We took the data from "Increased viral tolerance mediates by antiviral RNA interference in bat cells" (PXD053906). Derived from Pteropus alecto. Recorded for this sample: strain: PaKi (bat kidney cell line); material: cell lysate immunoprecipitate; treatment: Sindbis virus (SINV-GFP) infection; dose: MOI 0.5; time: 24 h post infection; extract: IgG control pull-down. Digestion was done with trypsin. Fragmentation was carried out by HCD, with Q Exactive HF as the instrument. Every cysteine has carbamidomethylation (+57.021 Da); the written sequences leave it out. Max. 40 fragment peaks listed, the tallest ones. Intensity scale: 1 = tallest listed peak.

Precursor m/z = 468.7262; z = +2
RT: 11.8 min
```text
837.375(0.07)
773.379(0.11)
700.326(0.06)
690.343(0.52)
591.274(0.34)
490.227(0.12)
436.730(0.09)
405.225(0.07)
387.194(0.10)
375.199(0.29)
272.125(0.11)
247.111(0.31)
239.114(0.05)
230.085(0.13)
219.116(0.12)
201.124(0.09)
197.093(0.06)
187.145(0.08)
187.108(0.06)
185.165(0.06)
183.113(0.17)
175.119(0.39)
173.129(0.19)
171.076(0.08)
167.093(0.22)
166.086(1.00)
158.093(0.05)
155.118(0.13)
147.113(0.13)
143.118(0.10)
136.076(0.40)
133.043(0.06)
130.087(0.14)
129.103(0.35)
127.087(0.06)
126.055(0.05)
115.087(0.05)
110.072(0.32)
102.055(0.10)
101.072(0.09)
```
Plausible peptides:
1. VM[+15.9949]VTDAER, firm, 99%
Chemical formula: C37H65N11O15S; Calculated mass: 935.4382 Da; Mass error: -0.4 ppm; Matched intensity: 39%; Backbone bonds with an ion: 6 of 7; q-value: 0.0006; Organism: Pteropus alecto; Residues whose order the peaks leave open: A6-E7
Explained peaks:
```text
837.375(0.07) = y7
773.379(0.11) = y7-64
700.326(0.06) = ?
690.343(0.52) = y6
591.274(0.34) = y5
490.227(0.12) = y4
436.730(0.09) = precursor-64(2+)
405.225(0.07) = ?
387.194(0.10) = ?
375.199(0.29) = y3
272.125(0.11) = ?
247.111(0.31) = b2
239.114(0.05) = ?
230.085(0.13) = ?
219.116(0.12) = a2
201.124(0.09) = ?
197.093(0.06) = ?
187.145(0.08) = ?
187.108(0.06) = ?
185.165(0.06) = ?
183.113(0.17) = b2-64
175.119(0.39) = y1
173.129(0.19) = ?
171.076(0.08) = ?
167.093(0.22) = ?
166.086(1.00) = ?
158.093(0.05) = y1-17
155.118(0.13) = ?
147.113(0.13) = ?
143.118(0.10) = ?
136.076(0.40) = ?
133.043(0.06) = ?
130.087(0.14) = ?
129.103(0.35) = ?
127.087(0.06) = ?
126.055(0.05) = ?
115.087(0.05) = ?
110.072(0.32) = ?
102.055(0.10) = Imm-E
101.072(0.09) = ?
```